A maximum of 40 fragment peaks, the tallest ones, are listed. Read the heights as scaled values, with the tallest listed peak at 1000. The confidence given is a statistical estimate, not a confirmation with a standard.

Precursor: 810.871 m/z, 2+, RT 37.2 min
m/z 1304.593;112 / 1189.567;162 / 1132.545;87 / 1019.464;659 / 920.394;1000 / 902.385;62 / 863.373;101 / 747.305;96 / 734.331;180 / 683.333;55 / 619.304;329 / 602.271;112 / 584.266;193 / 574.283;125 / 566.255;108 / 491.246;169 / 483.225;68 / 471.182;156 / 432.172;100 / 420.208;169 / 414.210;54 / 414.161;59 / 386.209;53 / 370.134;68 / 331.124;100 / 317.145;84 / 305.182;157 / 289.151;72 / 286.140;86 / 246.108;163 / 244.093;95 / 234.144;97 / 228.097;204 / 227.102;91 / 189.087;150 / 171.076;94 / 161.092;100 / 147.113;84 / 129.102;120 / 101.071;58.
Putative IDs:
  TSGADGLVGEDGAADASK 0.99
Modifications: none
Formula: C64H105N19O30
Monoisotopic mass: 1619.7275 Da
Matched intensity: 86%
Bonds covered: 15 of 17
Taxon: Homo sapiens
Precursor neutral mass: 1619.727 Da
Order not shown by the fragments: T1-S2, G12-A13
Matched peaks:
m/z 920.39: y10
m/z 1019.46: y11
m/z 619.30: y7
m/z 228.10: b3-H2O
m/z 584.27: b7-H2O
m/z 734.33: y8
m/z 491.25: y5
m/z 420.21: y4
m/z 246.11: b3
m/z 1189.57: y13
m/z 305.18: y3
m/z 471.18: b6-H2O
m/z 189.09: b2
m/z 129.10: y1-H2O
m/z 1304.59: y14
m/z 863.37: y9
m/z 331.12: int(SGAD)
m/z 432.17: b5
m/z 161.09: a2
m/z 234.14: y2
m/z 244.09: int(GAD)
m/z 171.08: b2-H2O
m/z 1132.55: y12
m/z 286.14: int(DGL)
m/z 147.11: y1
m/z 317.15: b4
m/z 289.15: a4
m/z 902.39: y10-H2O
m/z 414.16: b5-H2O
m/z 683.33: b8-H2O

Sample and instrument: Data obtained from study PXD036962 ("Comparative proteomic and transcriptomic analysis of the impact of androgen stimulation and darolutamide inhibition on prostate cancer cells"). The sample was taken from Homo sapiens. Conditions of this sample: strain: VCaP; material: prostate cancer cell line. Proteins were digested with trypsin. Precursors were fragmented using HCD; instrument: Q Exactive Plus.